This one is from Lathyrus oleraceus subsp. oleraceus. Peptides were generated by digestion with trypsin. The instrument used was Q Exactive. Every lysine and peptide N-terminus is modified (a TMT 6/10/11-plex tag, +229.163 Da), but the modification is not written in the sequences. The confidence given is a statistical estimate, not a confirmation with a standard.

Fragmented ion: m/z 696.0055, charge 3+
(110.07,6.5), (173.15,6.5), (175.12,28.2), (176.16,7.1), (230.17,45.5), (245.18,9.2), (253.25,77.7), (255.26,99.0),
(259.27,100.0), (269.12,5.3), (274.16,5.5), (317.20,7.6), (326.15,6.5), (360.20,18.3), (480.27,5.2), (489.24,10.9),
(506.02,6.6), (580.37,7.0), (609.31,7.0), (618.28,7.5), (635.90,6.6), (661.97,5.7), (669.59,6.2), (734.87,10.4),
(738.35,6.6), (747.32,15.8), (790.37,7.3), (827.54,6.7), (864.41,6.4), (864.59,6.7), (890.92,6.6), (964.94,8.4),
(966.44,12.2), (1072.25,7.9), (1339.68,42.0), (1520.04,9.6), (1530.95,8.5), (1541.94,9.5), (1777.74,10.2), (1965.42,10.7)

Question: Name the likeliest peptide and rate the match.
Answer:
  SYEKEEDEEEGQR, confident, 98%

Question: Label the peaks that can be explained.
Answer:
y(1): 175.12
tag ion: 230.17
b(1): 317.20
y(3): 360.20
b(2): 480.27
y(4): 489.24
b(3): 609.31
y(5): 618.28
b(8)++: 734.87
y(6): 747.32
b(7): 1339.68

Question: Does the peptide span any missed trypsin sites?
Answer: The enzyme failed to cut after K4, giving a count of 1.